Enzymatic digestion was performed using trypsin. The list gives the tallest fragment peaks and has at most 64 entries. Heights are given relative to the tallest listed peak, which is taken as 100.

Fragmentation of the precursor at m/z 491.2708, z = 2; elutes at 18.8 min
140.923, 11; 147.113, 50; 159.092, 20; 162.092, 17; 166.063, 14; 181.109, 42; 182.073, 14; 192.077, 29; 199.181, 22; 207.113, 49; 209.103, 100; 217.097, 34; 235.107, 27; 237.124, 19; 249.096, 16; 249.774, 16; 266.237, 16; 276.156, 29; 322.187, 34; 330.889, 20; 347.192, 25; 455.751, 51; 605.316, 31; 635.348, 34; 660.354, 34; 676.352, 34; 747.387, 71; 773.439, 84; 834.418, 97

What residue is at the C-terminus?
Lysine [K].

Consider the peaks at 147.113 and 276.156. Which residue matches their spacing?
Between the peaks lies a gap of 129.043, matching glutamate (E), for which the residue mass is 129.043.

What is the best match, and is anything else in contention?
#1 AHLEALAEK [confident]

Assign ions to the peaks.
y1 = 147.113 | a2 = 181.109 | b2 = 209.103 | y2 = 276.156 | b3 = 322.187 | y3 = 347.192 | y8^2+ = 455.751 | b6 = 635.348 | y6 = 660.354 | y7 = 773.439

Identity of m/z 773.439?
m/z: 773.439 | Ion: y7 | Description: the last 7 residues (LEALAEK), charge 1+